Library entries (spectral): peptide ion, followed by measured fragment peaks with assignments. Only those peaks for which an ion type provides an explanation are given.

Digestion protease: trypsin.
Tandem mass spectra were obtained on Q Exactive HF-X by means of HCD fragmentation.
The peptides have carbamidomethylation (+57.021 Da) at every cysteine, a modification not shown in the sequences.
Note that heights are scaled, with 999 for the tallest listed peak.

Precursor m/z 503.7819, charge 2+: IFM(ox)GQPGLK
104.055/172 <immonium M>
120.083/706 <immonium F>
129.104/999 <y1-H2O+>
130.088/408 <y1-NH3+>
147.115/699 <y1+>
233.168/613 <a2+>
242.189/84 <y2-H2O+>
260.201/272 <y2+>
261.163/177 <b2+>
414.277/687 <y4+>
447.238/558 <y8++>
599.361/469 <y6+>
682.398/309 <y7-CH4SO+>
746.400/671 <y7+>
829.473/136 <y8-CH4SO+>
893.471/229 <y8+>
Posterior probability: 0.99

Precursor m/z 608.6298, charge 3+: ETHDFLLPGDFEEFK
110.073/65 <immonium H>
120.083/226 <immonium F>
129.104/137 <y1-H2O+>
130.088/75 <y1-NH3+>
147.115/148 <y1+>
155.084/81 <int PG>
199.183/185 <int LL-CO>
227.178/71 <int LL>
270.112/126 <int PGD>
294.185/198 <y2+>
417.182/49 <int PGDF>
423.228/47 <y3+>
465.176/99 <b4-H2O+>
483.191/140 <b4+>
484.728/999 <y8++>
501.214/47 <int THDF>
546.225/72 <int PGDFE>
552.269/66 <y4+>
602.265/68 <a5+>
612.250/173 <b5-H2O+>
630.261/382 <b5+>
675.271/128 <int PGDFEE>
699.341/139 <y5+>
715.352/121 <a6+>
725.338/155 <b6-H2O+>
743.346/645 <b6+>
814.376/107 <y6+>
856.434/166 <b7+>
871.396/332 <y7+>
968.449/706 <y8+>
Posterior probability: 0.99

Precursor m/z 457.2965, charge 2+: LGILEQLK
101.073/64 <immonium Q>
102.057/41 <immonium E>
129.104/117 <y1-H2O+>
130.088/194 <y1-NH3+>
143.120/194 <a2+>
147.115/148 <y1+>
171.115/294 <b2+>
199.183/117 <int IL-CO>
227.179/70 <int IL>
240.101/33 <int EQ-H2O>
243.137/67 <int LE>
258.112/54 <int EQ>
260.201/125 <y2+>
284.201/216 <b3+>
370.251/70 <y3-H2O+>
371.237/52 <y3-NH3+>
388.261/153 <y3+>
413.248/35 <int GILE>
484.283/81 <int ILEQ>
499.294/113 <y4-H2O+>
517.305/441 <y4+>
626.395/31 <a6+>
630.391/978 <y5+>
654.395/53 <b6+>
743.476/311 <y6+>
800.499/999 <y7+>
Posterior probability: 0.99

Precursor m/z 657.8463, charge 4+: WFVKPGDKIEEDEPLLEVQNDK
102.057/231 <immonium E>
120.083/188 <immonium F>
129.104/471 <y1-H2O+>
147.115/139 <y1+>
159.094/239 <immonium W>
183.152/185 <int PL-CO>
211.147/132 <int PL>
215.142/227 <int IE-CO>
226.158/123 <int KP>
227.106/138 <int EP>
228.174/184 <int VK>
243.137/298 <int IE>
262.143/115 <y2+>
306.165/342 <a2+>
334.159/552 <b2+>
376.188/320 <y3+>
423.229/149 <y7++>
433.230/257 <b3+>
486.237/153 <y4-H2O+>
487.220/280 <y4-NH3+>
504.248/351 <y4+>
528.300/96 <y9++>
557.615/108 <b14+++>
603.318/729 <y5+>
714.353/223 <y6-H2O+>
722.870/189 <b12++>
732.362/999 <y6+>
778.386/97 <b13-H2O++>
778.884/109 <b13-NH3++>
787.392/588 <b13++>
835.918/215 <b14++>
845.448/757 <y7+>
892.461/364 <b15++>
958.534/101 <y8+>
Posterior probability: 0.99

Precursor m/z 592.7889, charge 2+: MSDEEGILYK
104.055/999 <immonium M>
129.104/622 <y1-H2O+>
130.088/230 <y1-NH3+>
136.078/295 <immonium Y>
147.115/613 <y1+>
191.087/491 <a2+>
219.083/229 <b2+>
310.180/284 <y2+>
423.266/336 <y3+>
722.418/192 <y6+>
851.465/182 <y7+>
966.491/418 <y8+>
1053.524/677 <y9+>
Posterior probability: 0.99